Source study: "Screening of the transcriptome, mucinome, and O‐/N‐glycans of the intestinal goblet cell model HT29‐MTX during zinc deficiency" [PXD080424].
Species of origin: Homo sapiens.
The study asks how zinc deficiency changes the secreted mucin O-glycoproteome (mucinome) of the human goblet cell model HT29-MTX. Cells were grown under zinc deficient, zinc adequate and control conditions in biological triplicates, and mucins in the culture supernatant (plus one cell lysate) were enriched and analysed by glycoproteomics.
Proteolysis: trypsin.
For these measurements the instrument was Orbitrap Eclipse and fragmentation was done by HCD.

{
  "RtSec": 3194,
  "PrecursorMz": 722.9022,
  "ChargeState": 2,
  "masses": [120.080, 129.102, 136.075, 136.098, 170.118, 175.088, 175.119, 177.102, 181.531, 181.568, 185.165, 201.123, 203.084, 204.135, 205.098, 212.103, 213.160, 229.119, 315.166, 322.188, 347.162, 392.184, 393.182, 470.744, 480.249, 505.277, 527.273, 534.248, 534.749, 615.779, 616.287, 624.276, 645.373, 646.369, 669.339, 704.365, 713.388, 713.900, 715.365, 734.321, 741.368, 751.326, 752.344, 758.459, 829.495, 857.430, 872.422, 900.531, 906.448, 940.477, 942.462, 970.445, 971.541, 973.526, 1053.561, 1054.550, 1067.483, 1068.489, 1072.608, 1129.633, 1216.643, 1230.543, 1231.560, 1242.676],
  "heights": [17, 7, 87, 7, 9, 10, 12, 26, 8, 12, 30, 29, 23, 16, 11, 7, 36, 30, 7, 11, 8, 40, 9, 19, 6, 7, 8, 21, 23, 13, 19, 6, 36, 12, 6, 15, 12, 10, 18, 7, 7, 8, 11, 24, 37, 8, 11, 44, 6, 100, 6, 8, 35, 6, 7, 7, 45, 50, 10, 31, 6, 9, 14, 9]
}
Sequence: MALGTAAALGSNVIR
P(correct): 99%
Modifications: none
Chemical formula: C61H109N19O19S
Monoisotopic mass: 1443.7868 Da
Precursor error: +2.1 ppm
Share of listed intensity explained: 22%
Backbone bonds with an ion: 8 of 14
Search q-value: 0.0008
Source protein: Melanophilin (MLPH, Q9BV36)
Position in protein: 285-299
Species: Homo sapiens
Neutral mass: 1443.790 Da
Order taken from the database: M1-A2, T5-A6, G10-I14
Fragment ions: {"175.088": "a2", "175.119": "y1", "203.084": "b2", "315.166": "internal-TAAA", "527.273": "b6-18", "645.373": "y6", "669.339": "b8-18", "713.900": "precursor-18^2+", "758.459": "y7", "829.495": "y8", "900.531": "y9", "1072.608": "y11", "1129.633": "y12"}